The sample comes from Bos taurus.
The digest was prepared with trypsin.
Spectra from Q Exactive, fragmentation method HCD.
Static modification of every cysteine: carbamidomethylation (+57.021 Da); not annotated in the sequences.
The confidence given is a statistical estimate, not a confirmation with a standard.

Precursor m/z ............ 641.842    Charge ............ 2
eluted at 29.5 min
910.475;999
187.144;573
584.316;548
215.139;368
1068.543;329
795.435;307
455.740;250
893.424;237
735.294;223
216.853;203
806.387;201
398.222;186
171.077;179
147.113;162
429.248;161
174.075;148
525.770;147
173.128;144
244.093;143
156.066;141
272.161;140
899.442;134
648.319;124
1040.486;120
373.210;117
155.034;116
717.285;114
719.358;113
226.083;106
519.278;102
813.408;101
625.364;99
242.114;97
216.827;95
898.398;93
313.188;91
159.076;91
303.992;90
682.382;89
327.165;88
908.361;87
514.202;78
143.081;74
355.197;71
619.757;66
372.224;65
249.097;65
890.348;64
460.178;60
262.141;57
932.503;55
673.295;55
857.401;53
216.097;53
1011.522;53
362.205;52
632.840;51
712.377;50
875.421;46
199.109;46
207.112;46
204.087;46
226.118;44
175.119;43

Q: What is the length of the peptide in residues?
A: Its length is 13 residues.

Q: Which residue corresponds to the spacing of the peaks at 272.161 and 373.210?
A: They sit 101.049 apart, and that matches threonine (T) (residue mass 101.048).

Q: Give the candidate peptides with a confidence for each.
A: TLGTPTQPGSAPR (confidence 99%)

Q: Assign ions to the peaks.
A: 175.119 = y(1)+ | 584.316 = y(6)+ | 712.377 = y(7)+ | 813.408 = y(8)+ | 910.475 = y(9)+ | 455.740 = y(9)++ | 1068.543 = y(11)+ | 215.139 = b(2)+ | 272.161 = b(3)+ | 373.210 = b(4)+ | 1011.522 = b(11)+ | 525.770 = y(11)-H2O++ | 355.197 = b(4)-H2O+ | 187.144 = a(2)+ | 632.840 = precursor-H2O++ | 159.076 = internal GT | 199.109 = internal TP | 216.097 = internal GSA | 226.118 = internal QP | 242.114 = internal PGS | 327.165 = internal PTQ

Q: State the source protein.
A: Nucleoporin NUP53 (NUP35, F6QU27), residues 293 to 305.